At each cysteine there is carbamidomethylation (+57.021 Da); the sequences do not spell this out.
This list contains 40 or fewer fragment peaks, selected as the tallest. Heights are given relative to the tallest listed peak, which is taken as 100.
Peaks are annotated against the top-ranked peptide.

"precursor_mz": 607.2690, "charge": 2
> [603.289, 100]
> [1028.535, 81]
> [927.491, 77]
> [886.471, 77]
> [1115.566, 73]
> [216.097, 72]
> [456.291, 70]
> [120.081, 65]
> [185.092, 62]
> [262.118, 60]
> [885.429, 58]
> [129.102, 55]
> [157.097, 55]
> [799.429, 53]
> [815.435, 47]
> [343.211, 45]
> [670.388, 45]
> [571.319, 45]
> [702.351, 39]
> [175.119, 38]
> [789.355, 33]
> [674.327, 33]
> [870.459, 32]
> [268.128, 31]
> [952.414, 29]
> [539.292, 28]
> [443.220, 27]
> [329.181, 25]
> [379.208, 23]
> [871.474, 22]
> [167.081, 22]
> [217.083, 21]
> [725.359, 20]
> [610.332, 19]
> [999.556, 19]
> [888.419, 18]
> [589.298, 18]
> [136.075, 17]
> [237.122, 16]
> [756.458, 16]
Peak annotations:
175.119  y1
603.289  y5
674.327  y6
789.355  y7
952.414  y8
262.118  b2
539.292  y5-CH4SO
610.332  y6-CH4SO
725.359  y7-CH4SO
888.419  y8-CH4SO
120.081  Imm-F
136.075  Imm-Y
Best hit: FNYDAPSPM(+15.99)R (confidence 0.99)
Precursor mass error: +0.1 ppm
Share of listed intensity explained: 27%
Backbone bonds with an ion: 5 of 9
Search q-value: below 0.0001
Species: Rhizobium johnstonii
Neutral mass: 1212.523 Da
Likely co-fragmented peptide: TNIALVENNAR, charge 2, m/z 607.83; its peaks: b2 216.097, b3 329.181, y6 702.351, y7 815.435, y8 886.471, y9 999.556

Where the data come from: The protease used was trypsin. Precursors were fragmented using HCD; instrument: Orbitrap Exploris 480.